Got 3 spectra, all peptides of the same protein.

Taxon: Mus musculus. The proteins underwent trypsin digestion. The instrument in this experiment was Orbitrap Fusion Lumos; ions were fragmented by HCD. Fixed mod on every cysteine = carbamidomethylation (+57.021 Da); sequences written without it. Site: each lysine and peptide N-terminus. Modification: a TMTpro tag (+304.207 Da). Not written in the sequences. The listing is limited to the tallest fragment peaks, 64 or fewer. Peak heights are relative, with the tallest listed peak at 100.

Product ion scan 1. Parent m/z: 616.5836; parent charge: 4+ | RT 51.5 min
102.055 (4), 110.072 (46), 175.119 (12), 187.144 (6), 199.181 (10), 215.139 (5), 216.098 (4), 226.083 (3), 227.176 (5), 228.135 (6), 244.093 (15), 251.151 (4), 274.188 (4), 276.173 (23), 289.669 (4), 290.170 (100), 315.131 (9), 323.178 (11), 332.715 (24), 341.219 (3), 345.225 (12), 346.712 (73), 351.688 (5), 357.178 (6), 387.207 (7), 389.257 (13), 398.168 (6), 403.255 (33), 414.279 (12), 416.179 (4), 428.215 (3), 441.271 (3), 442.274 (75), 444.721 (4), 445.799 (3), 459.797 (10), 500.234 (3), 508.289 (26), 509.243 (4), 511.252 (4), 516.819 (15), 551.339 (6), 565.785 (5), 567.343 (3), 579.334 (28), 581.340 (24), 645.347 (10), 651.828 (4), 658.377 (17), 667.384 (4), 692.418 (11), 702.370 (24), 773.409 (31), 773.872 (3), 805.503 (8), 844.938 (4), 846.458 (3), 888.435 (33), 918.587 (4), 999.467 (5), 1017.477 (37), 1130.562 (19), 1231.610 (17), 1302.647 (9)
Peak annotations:
102.055: E immonium
110.072: H immonium
175.119: y1
187.144: int(TL-CO)
199.181: int(LI-CO)
215.139: int(TL)
216.098: int(NE-CO)
226.083: int(NE-H2O)
227.176: int(LI)
228.135: int(IN)
244.093: int(NE)
251.151: int(HL)
274.188: y2
290.170: b2++
315.131: int(NEA)
323.178: y5++
341.219: int(IIN)
345.225: y3
346.712: b3++
351.688: y6++
357.178: int(INE)
387.207: y7++
403.255: b4++
414.279: a1
416.179: int(NEAT)
428.215: int(INEA)
442.274: b1
444.721: y8++
459.797: b5++
500.234: y9-H2O++
508.289: y4
509.243: y9++
516.819: b6++
551.339: a2
565.785: y10++
579.334: b2
581.340: b7++
645.347: y5
651.828: y12++
658.377: b9-H2O++
667.384: b9++
692.418: b3
702.370: y6
773.409: y7
805.503: b4
888.435: y8
918.587: b5
999.467: y9-H2O
1017.477: y9
1130.562: y10
1231.610: y11
1302.647: y12
Candidates:
1. HHLIINEATLEDAGHYAVR, probability 0.99

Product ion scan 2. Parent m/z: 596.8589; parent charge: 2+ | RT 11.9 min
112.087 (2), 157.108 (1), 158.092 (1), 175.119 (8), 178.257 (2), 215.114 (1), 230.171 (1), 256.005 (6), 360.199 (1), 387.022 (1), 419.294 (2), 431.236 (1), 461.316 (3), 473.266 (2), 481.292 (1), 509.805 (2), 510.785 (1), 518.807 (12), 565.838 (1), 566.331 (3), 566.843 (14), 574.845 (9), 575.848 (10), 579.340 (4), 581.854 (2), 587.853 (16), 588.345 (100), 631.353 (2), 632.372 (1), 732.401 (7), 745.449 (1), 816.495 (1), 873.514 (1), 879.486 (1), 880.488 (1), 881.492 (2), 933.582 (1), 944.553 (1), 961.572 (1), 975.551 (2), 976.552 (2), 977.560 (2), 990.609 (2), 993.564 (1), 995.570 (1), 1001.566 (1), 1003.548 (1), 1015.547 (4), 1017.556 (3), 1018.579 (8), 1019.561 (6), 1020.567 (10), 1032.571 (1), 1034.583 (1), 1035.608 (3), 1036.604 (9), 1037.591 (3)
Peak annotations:
112.087: R-NH3 immonium
157.108: y1-H2O
158.092: y1-NH3
175.119: y1
215.114: y2-NH3
360.199: y4
431.236: y5
461.316: b1
481.292: b7++
509.805: b8++
587.853: precursor-H2O++
588.345: precursor-NH3++
631.353: y7
632.372: b3-NH3
732.401: y8
745.449: b4-NH3
816.495: b5-NH3
873.514: b6-NH3
933.582: a7
944.553: b7-NH3
961.572: b7
1001.566: b8-NH3
Candidates:
1. RTSLAGAGR, probability 0.99

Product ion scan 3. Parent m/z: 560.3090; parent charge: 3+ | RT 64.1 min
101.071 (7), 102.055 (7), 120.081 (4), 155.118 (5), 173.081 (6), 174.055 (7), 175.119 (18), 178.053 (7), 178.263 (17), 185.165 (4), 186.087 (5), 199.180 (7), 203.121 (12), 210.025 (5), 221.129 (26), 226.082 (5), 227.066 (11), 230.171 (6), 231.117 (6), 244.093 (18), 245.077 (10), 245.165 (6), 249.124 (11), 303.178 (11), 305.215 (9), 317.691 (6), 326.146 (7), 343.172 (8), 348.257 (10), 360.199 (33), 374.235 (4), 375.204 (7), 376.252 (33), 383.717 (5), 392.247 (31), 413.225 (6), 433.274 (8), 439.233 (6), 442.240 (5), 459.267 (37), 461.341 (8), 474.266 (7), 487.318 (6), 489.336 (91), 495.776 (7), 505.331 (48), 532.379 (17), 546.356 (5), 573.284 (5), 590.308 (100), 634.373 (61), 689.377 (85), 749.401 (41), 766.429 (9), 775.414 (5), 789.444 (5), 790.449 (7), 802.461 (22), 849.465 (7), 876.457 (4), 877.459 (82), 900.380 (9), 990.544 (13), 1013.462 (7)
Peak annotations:
101.071: Q immonium
102.055: E immonium
175.119: y1
186.087: int(GQ)
203.121: int(VM-CO)
227.066: int(ED-H2O)
231.117: int(VM)
244.093: int(DQ)
245.077: int(ED)
303.178: y2
305.215: intact tag
343.172: y3-NH3
360.199: y3
392.247: b1
442.240: y4-NH3
459.267: y4
487.318: b2-H2O
505.331: b2
573.284: y5-NH3
590.308: y5
634.373: b3
689.377: y6
749.401: b4
802.461: y7
849.465: a5
877.459: b5
990.544: b6
Candidates:
1. SLEDQLVMVGQR, probability 0.99

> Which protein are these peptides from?
Myosin-binding protein C, cardiac-type (Mybpc3, O70468).

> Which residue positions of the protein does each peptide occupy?
RTSLAGAGR (271-279), SLEDQLVMVGQR (455-466), HHLIINEATLEDAGHYAVR (506-524).

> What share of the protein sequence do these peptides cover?
Coverage 3% (40/1270 residues).